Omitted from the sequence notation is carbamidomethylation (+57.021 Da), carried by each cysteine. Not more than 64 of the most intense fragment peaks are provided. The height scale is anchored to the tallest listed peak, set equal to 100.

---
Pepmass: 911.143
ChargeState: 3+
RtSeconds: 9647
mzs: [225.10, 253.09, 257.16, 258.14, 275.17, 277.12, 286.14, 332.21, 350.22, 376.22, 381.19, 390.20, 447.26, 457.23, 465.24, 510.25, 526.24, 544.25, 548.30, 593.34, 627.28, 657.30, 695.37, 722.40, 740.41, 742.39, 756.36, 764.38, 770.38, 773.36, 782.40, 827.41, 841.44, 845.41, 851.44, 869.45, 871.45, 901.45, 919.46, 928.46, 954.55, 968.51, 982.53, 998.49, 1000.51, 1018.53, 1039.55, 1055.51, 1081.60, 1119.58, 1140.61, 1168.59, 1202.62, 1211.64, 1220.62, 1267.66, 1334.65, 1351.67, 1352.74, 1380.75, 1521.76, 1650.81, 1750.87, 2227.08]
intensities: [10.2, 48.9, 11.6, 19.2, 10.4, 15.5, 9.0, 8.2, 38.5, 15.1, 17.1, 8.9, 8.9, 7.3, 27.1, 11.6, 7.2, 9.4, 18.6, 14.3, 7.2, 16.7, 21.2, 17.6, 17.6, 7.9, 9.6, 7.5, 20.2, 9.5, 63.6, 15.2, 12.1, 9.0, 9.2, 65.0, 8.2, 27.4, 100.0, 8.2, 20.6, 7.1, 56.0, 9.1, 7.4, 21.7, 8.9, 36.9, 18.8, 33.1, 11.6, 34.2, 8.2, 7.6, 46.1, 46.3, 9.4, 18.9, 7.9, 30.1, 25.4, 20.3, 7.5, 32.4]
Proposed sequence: VIHDKFEIVEGLMTTVHSFTATQK
Assignment confidence: firm, 99%
Alternatives: none in contention
Modifications: none | Molecular formula: C123H195N31O37S | Share of listed intensity explained: 74% | Measured neutral mass: 2730.407 Da
Matched peaks:
225.10 int. HS
253.09 int. HD
257.16 y2-18
258.14 y2-17
275.17 y2
277.12 int. FE
286.14 int. VEG
332.21 b3-18
350.22 b3
376.22 y3
381.19 int. HDK
390.20 int. FEI
447.26 y4
465.24 b4
548.30 y5
593.34 b5
695.37 y6
722.40 b6-18
740.41 b6
764.38 y7-18
782.40 y7
851.44 b7-18
869.45 b7
901.45 y8-18
919.46 y8
954.55 a8
982.53 b8
1000.51 y9-18
1018.53 y9
1081.60 b9
1119.58 y10
1202.62 y11-18
1220.62 y11
1267.66 b11
1351.67 y12
1380.75 b12
1521.76 y14
1650.81 y15

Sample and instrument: The origin of the sample is Schistosoma mansoni. Experimental condition: material: male head; time: adult, 45 days after mouse infection; sex: male. Digestion protease: trypsin.